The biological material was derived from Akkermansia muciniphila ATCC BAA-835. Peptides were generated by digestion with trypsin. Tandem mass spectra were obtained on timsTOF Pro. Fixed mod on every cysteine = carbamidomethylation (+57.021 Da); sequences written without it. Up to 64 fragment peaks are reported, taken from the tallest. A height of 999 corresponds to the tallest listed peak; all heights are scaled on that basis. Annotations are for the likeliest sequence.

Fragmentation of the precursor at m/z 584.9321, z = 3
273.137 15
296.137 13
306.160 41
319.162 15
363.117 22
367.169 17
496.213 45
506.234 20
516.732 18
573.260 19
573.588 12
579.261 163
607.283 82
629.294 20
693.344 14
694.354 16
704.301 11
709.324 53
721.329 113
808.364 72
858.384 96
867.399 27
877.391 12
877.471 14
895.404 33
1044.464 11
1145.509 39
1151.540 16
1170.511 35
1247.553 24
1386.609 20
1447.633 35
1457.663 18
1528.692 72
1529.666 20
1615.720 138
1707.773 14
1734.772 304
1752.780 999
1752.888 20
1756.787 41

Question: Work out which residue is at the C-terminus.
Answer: Arginine (R).

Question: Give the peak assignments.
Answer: y2 (306.160), y4 (506.234), y5 (607.283), y6 (721.329), y7 (858.384), y8 (1044.464), y11++ (629.294), y12 (1386.609), y13 (1457.663), y14 (1528.692), y15 (1615.720), y15++ (808.364), b3 (296.137), b4 (367.169), b5 (496.213), b8 (709.324), b9 (895.404), b10++ (516.732), b12 (1247.553), b14 (1447.633), y6-NH3 (704.301), b9-H2O (877.391), precursor-NH3+++ (579.261), precursor (1752.780)

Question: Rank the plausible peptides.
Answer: HSAAEVGGWHNTAEMR (confidence 99%)

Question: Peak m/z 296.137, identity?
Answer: m/z: 296.137 | Ion: b3 | Description: the first 3 residues (HSA), charge 1+

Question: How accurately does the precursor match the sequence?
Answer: Calculation gives m/z 584.9339, hence an error of -3.0 ppm.

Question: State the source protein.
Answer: DEAD/DEAH box helicase domain protein (Amuc_1575, B2ULK8), residues 13 to 28.

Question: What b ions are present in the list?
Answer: b3, b4, b5, b8, b9, b10, b12 and b14.